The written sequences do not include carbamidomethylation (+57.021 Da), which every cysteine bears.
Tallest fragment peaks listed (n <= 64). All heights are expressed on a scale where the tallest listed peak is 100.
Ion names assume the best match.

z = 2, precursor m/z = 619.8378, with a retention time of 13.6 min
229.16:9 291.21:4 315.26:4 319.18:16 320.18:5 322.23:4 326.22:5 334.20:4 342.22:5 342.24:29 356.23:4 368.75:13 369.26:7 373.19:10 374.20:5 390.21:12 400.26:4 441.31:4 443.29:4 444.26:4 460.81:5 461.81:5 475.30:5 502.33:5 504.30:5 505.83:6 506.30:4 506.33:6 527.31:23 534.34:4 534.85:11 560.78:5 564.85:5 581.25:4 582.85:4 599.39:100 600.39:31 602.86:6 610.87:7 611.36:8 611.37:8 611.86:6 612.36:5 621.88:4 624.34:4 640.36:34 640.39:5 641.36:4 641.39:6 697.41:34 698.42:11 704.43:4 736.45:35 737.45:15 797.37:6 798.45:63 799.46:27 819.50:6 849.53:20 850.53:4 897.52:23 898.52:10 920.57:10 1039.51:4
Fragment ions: y4 502.33, y5 +P 599.39, y6 +H 736.45, y6^2 368.75, y7 +L 849.53, y8 +A 920.57, y8^2 460.81, y9^2 +F 534.34, b3 +GNF 319.18, b4 +A 390.21, b6 +LH 640.36, b7 +P 737.45, y3-NH3 356.23, a3 291.21, a5 475.30, b4-NH3 or y3 373.19, p-H2O^2 610.87, y5 M+1 600.39, y7 M+1 850.53
Shortlist:
1) GNFALHPEVVR (confidence 99%)
PTMs: none; Chemical formula: C56H87N17O15; Mass error: +3.5 ppm; Matched intensity: 44%; Backbone bonds with an ion: 6 of 10; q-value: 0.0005; Protein's organism: Saccharomyces cerevisiae; Observed mass: 1237.661 Da; Order not fixed by the main ion series: G1-N2, E8-R11

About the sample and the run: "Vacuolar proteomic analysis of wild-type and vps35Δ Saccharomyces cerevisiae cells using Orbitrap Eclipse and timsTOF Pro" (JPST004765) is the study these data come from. The sample under study is from Saccharomyces cerevisiae. Experimental condition: strain: BY4741; material: isolated vacuoles; genotype: vps35 deletion; time: stationary phase. The digest was prepared with trypsin. Expect fragment mass errors of up to 0.5 m/z.